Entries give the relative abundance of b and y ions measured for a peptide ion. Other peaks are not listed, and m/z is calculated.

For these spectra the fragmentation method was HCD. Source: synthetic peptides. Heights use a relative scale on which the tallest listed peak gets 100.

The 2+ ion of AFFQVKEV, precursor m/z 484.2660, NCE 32
118.086, 22.5 [y1]
219.113, 70.8 [b2]
247.129, 5.6 [y2]
366.181, 9.0 [b3]
375.224, 100.0 [y3]
474.292, 57.3 [y4]
494.240, 6.7 [b4]
593.308, 4.5 [b5]
602.351, 29.2 [y5]
749.419, 60.7 [y6]
850.446, 6.7 [b7]
896.488, 3.4 [y7]

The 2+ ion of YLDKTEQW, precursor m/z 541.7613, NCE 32
205.097, 53.0 [y1]
277.155, 23.0 [b2]
333.156, 13.0 [y2]
392.182, 9.0 [b3]
462.198, 3.0 [y3]
520.277, 9.0 [b4]
563.246, 5.0 [y4]
621.324, 10.0 [b5]
691.341, 12.0 [y5]
750.367, 14.0 [b6]
806.368, 100.0 [y6]
878.425, 22.0 [b7]
919.452, 32.0 [y7]

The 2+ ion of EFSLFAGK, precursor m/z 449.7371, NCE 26
147.113, 6.0 [y1]
204.134, 29.0 [y2]
268.166, 2.0 [y5^2]
275.171, 34.0 [y3]
277.118, 5.0 [b2]
311.682, 1.0 [y6^2]
364.150, 1.0 [b3]
422.240, 100.0 [y4]
535.324, 12.0 [y5]
622.356, 41.0 [y6]
769.424, 3.0 [y7]

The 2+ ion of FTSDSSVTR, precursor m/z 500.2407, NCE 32
175.119, 5.0 [y1]
249.123, 20.0 [b2]
276.167, 4.0 [y2]
375.235, 4.0 [y3]
462.267, 8.0 [y4]
549.299, 35.0 [y5]
664.326, 19.0 [y6]
751.358, 100.0 [y7]
852.406, 26.0 [y8]

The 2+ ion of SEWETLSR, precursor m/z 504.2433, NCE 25
175.119, 2.0 [y1]
217.082, 43.0 [b2]
262.151, 8.0 [y2]
375.235, 9.0 [y3]
396.206, 40.0 [y6^2]
403.161, 9.0 [b3]
476.283, 38.0 [y4]
532.204, 5.0 [b4]
605.325, 47.0 [y5]
791.405, 100.0 [y6]

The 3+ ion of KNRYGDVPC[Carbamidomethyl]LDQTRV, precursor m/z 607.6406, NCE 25
118.086, 5.7 [y1]
367.683, 15.1 [b6^2]
375.235, 3.8 [y3]
417.217, 39.6 [b7^2]
465.743, 11.3 [b8^2]
494.748, 100.0 [y8^2]
503.294, 9.4 [y4]
544.282, 7.6 [y9^2]
545.759, 15.1 [b9^2]
602.301, 35.8 [b10^2]
618.321, 20.8 [y5]
619.331, 5.7 [b5]
659.814, 9.4 [b11^2]
723.843, 1.9 [b12^2]
731.405, 15.1 [y6]
734.358, 13.2 [b6]
833.426, 34.0 [b7]
846.910, 7.6 [y14^2]
891.435, 9.4 [y7]
988.488, 18.9 [y8]

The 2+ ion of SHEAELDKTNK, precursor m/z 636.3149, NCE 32
147.113, 17.0 [y1]
225.098, 100.0 [b2]
261.156, 10.0 [y2]
354.141, 43.0 [b3]
362.203, 8.0 [y3]
425.178, 13.0 [b4]
490.298, 17.0 [y4]
554.221, 13.0 [b5]
592.799, 23.0 [y10^2]
605.325, 9.0 [y5]
718.409, 12.0 [y6]
782.332, 10.0 [b7]
910.427, 7.0 [b8]
918.489, 24.0 [y8]
1047.532, 45.0 [y9]

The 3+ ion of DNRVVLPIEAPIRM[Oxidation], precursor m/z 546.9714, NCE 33
166.053, 4.0 [y1]
266.649, 27.0 [y4^2]
292.661, 4.0 [b5^2]
302.168, 4.0 [y5^2]
322.154, 4.0 [y2]
349.203, 9.0 [b6^2]
386.178, 3.0 [b3]
397.730, 47.0 [b7^2]
435.238, 5.0 [y3]
454.272, 3.0 [b8^2]
471.758, 15.0 [y8^2]
485.247, 11.0 [b4]
518.793, 4.0 [b9^2]
528.299, 1.0 [y9^2]
532.291, 54.0 [y4]
584.315, 37.0 [b5]
603.328, 33.0 [y5]
697.399, 100.0 [b6]
732.371, 56.0 [y6]
794.452, 1.0 [b7]
845.455, 9.0 [y7]
907.536, 13.0 [b8]
942.508, 8.0 [y8]
1036.579, 7.0 [b9]
1107.616, 2.0 [b10]

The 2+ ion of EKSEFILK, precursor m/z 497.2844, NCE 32
147.113, 46.0 [y1]
258.145, 4.0 [b2]
260.197, 46.0 [y2]
345.177, 4.0 [b3]
373.281, 12.0 [y3]
432.763, 16.0 [y7^2]
520.349, 20.0 [y4]
621.288, 3.0 [b5]
649.392, 13.0 [y5]
734.372, 5.0 [b6]
736.424, 100.0 [y6]
847.456, 2.0 [b7]
864.519, 3.0 [y7]

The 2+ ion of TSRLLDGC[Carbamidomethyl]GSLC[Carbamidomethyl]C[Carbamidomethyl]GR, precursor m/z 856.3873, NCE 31
175.119, 7.0 [y1]
232.140, 2.0 [y2]
345.188, 6.0 [b3]
392.171, 2.0 [y3]
458.272, 1.0 [b4]
552.202, 3.0 [y4]
571.356, 5.0 [b5]
665.286, 2.0 [y5]
686.383, 92.0 [b6]
743.405, 1.0 [b7]
752.318, 3.0 [y6]
762.347, 4.0 [y13^2]
805.863, 2.0 [y14^2]
809.339, 6.0 [y7]
903.435, 2.0 [b8]
969.370, 2.0 [y8]
1026.391, 100.0 [y9]
1141.418, 15.0 [y10]
1160.573, 4.0 [b11]
1254.502, 11.0 [y11]
1320.604, 3.0 [b12]
1367.586, 9.0 [y12]
1537.656, 2.0 [b14]

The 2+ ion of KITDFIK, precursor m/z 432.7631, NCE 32
147.113, 66.7 [y1]
242.186, 13.7 [b2]
260.197, 29.4 [y2]
343.234, 3.9 [b3]
407.265, 39.2 [y3]
458.261, 19.6 [b4]
522.292, 13.7 [y4]
605.329, 25.5 [b5]
623.340, 100.0 [y5]
718.413, 11.8 [b6]
736.424, 90.2 [y6]

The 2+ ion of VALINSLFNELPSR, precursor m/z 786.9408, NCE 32
171.113, 34.0 [b2]
175.119, 8.0 [y1]
262.151, 2.0 [y2]
284.197, 52.0 [b3]
359.204, 50.0 [y3]
397.281, 4.0 [b4]
472.288, 20.0 [y4]
511.324, 2.0 [b5]
598.356, 3.0 [b6]
601.330, 7.0 [y5]
715.373, 23.0 [y6]
862.442, 50.0 [y7]
975.526, 22.0 [y8]
1062.558, 40.0 [y9]
1101.594, 2.0 [b10]
1176.601, 100.0 [y10]
1289.685, 29.0 [y11]
1402.769, 6.0 [y12]
1473.806, 1.0 [y13]